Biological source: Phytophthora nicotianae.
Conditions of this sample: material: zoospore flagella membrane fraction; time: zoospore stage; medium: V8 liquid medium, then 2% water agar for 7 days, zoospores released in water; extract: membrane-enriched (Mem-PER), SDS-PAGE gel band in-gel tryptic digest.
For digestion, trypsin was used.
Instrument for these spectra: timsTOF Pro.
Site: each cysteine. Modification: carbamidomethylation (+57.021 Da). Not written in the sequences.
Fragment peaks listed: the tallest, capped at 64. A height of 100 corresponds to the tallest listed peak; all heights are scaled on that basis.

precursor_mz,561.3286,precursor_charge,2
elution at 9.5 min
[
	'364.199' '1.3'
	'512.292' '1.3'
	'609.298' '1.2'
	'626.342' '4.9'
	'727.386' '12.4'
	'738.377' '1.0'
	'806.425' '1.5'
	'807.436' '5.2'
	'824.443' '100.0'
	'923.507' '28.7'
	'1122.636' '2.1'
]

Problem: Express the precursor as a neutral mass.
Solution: (m/z − 1.00728) × 2 = 1120.643 Da.

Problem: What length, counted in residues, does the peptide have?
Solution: Residue count: 10.

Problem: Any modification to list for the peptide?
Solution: No, there is none to report.

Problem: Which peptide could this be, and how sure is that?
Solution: VVVPTNSHIR, 0.99

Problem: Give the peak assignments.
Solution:
512.292: y4
626.342: y5
727.386: y6
364.199: y6^2
824.443: y7
923.507: y8
806.425: y7-18

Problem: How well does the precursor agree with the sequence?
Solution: The m/z should be 561.3249 in theory, so the error is +6.6 ppm.

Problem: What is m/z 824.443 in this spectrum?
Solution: The peak at m/z 824.443 comes from y7, that is, the last 7 residues (PTNSHIR), charge 1+.

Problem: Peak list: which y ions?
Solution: y4, y5, y6, y7 and y8.

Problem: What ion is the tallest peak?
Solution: It is y7 at m/z 824.443: the last 7 residues (PTNSHIR), charge 1+.